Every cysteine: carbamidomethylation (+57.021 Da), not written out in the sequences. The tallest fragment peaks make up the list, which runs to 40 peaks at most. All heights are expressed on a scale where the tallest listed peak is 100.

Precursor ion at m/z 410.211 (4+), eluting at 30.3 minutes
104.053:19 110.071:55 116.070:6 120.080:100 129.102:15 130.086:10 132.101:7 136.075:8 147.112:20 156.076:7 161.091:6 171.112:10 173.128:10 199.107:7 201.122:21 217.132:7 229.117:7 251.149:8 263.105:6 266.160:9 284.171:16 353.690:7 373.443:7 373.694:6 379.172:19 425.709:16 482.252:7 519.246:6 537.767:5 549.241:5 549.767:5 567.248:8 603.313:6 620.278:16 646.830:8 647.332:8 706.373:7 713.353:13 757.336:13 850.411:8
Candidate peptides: {"FPTSLELHGSDAVHK": "99%"}
PTMs: none | Cleavages seen: 8 of 14 | Precursor neutral mass: 1636.815 Da | Order taken from the database: P2-T3, L5-E6, G9-V13
Identified fragments: 110.071 = H immonium, 120.080 = F immonium, 129.102 = y(1)-H2O, 130.086 = y(1)-NH3, 147.112 = y(1), 171.112 = internal-AV, 173.128 = internal-SL-CO, 199.107 = internal-PT, 201.122 = internal-SL, 217.132 = a(2), 251.149 = internal-LH, 266.160 = y(2)-H2O, 284.171 = y(2), 373.443 = y(14) 4+, 373.694 = y(14) 4+ M+1, 425.709 = y(8) 2+, 482.252 = y(9) 2+, 537.767 = y(10)-H2O 2+, 603.313 = y(11) 2+, 646.830 = y(12) 2+, 647.332 = y(12) 2+ M+1, 713.353 = y(7), 850.411 = y(8)

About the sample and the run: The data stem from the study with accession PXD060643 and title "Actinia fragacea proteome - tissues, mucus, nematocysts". The biological material was derived from Actinia fragacea. Recorded for this sample: extract: SDT buffer protein extract, trypsin digest. Proteolysis: trypsin. For these measurements the instrument was Q Exactive HF and fragmentation was done by HCD.